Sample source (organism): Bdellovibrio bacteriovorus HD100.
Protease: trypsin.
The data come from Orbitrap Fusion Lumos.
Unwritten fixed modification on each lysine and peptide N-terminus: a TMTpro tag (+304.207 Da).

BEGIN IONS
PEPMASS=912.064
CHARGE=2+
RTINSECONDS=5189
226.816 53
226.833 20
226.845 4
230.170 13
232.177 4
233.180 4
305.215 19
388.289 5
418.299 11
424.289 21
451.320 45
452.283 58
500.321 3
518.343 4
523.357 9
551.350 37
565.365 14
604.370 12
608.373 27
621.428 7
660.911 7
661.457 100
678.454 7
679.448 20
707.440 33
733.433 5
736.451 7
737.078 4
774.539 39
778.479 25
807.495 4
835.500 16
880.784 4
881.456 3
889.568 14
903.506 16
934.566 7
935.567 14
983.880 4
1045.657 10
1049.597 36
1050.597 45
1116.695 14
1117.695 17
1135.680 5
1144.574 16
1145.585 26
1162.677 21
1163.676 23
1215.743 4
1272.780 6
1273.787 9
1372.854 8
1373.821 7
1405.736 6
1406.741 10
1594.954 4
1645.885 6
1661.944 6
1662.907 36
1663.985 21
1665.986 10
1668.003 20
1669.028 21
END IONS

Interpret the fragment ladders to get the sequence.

The precursor ion (m/z 912.064, charge 2+) has a neutral mass of 1822.113 Da.

y ladder, starting at 19.018 for water plus a proton, read from the C-terminus:
y1 451.320: +432.302 = K(+304.21)
y3 661.457: +210.137 = maybe L/I + P; order not shown
y4 774.539: +113.082 = L/I
y5 889.568: +115.029 = D
y? 1045.657: +156.089 = maybe R, or G + V; order not shown
y? 1116.695: +71.038 = A
y? 1272.780: +156.085 = maybe R, or G + V; order not shown
Step from the last y ion to MH+: 550.34 = maybe F + V, after taking off the terminal +304.21; order not shown

b-ion ladder, read starting at the N-terminus, from a single proton (1.007):
b1 452.283: +451.276 = F with the terminal +304.21
b2 551.350: +99.067 = V
b3 608.373: +57.023 = G
b4 707.440: +99.067 = V
b5 778.479: +71.039 = A
b6 835.500: +57.021 = G
b7 934.566: +99.066 = V
b8 1049.597: +115.031 = D
b9 1162.677: +113.080 = L/I
Whole peptide (MH+, less water) minus the last b ion: 642.43 = an unread stretch

Putting the steps together: FVGVAGVDL<210.137>K. This is not a full sequence. Mass does not tell L from I, so L stands for either.

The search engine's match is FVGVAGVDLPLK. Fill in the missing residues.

210.137: PL, 210.137 by calculation
Total: 1822.121 Da calculated, 1822.113 Da from the precursor.

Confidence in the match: 0.99
Peak identities: tag ion = 305.215; a(1)+ = 424.289; y(1)+ = 451.320; b(1)+ = 452.283; a(2)+ = 523.357; b(2)+ = 551.350; b(3)+ = 608.373; y(3)+ = 661.457; a(4)+ = 679.448; b(4)+ = 707.440; y(4)+ = 774.539; b(5)+ = 778.479; b(6)+ = 835.500; y(5)+ = 889.568; b(7)+ = 934.566; y(7)+ = 1045.657; b(8)+ = 1049.597; b(8)+ M+1 = 1050.597; y(8)+ = 1116.695; y(8)+ M+1 = 1117.695; b(9)+ = 1162.677; b(9)+ M+1 = 1163.676; y(10)+ = 1272.780